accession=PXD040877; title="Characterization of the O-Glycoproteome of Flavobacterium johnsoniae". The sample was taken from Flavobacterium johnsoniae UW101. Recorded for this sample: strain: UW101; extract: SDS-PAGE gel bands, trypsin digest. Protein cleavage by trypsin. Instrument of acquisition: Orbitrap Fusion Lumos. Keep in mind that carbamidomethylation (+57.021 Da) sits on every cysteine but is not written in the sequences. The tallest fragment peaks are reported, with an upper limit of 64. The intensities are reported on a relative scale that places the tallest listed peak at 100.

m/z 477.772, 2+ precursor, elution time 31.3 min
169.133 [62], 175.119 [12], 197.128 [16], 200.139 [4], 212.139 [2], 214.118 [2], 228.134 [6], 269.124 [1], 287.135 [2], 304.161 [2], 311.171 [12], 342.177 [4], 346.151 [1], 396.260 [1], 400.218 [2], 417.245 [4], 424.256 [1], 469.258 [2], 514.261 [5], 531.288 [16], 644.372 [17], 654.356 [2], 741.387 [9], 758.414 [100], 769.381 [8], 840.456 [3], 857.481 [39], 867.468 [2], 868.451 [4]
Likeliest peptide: PVNINIER
Probability: 99%
PTMs: none; Elemental formula: C41H71N13O13; Monoisotopic mass: 953.5294 Da; Explained intensity: 94%; Backbone bonds with an ion: 7 of 7; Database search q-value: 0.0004; Protein: T9SS type A sorting domain-containing protein (Fjoh_3777, A5FDD4); Residues: 1003-1010; Species: Flavobacterium johnsoniae; Measured neutral mass: 953.529 Da; Order not fixed by the main ion series: none
Assignments: 175.119 y1, 304.161 y2, 417.245 y3, 531.288 y4, 644.372 y5, 758.414 y6, 857.481 y7, 197.128 b2, 311.171 b3, 424.256 b4, 287.135 y2-NH3, 400.218 y3-NH3, 514.261 y4-NH3, 741.387 y6-NH3, 840.456 y7-NH3, 169.133 a2, 396.260 a4, 469.258 precursor-NH3 2+, 200.139 NI-CO internal, 214.118 VN internal, 228.134 NI internal, 342.177 NIN internal